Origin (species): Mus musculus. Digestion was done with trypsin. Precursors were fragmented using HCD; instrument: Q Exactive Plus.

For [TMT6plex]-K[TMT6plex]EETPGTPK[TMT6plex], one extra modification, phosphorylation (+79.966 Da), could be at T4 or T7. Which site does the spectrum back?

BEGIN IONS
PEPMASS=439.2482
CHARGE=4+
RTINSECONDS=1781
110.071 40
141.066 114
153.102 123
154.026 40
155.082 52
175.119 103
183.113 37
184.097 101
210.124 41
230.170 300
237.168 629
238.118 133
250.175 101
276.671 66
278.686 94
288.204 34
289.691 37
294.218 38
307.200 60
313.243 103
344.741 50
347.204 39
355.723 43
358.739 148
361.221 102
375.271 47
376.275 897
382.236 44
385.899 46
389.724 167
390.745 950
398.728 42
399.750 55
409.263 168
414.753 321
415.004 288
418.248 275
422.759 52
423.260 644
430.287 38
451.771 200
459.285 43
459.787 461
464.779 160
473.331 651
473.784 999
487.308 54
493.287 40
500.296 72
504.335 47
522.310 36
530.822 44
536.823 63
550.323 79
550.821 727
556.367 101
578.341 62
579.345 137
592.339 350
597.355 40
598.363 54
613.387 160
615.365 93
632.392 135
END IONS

The site of modification is T7; the peptide is [TMT6plex]-K[TMT6plex]EETPGT[Phospho]PK[TMT6plex]. When tested against b4^2 at 473.784, b5^2 at 522.310 and b6^2 at 550.821, the placement at T7 holds and the placement at T4 does not.

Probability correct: 0.99
Matched peaks: 155.082 (int. PG), 230.170 (cleaved tag), 237.168 (y2^2), 278.686 (y3-H3PO4^2), 294.218 (b1^2), 307.200 (y4-H3PO4^2), 355.723 (y5-H3PO4^2), 358.739 (b2^2), 376.275 (y1), 414.753 (precursor-H3PO4^4), 415.004 (precursor-H3PO4^4 13C), 423.260 (b3^2), 464.779 (b4-H2O^2), 473.331 (y2), 473.784 (b4^2), 522.310 (b5^2), 550.821 (b6^2), 556.367 (y3-H3PO4), 592.339 (b7-H3PO4^2), 613.387 (y4-H3PO4)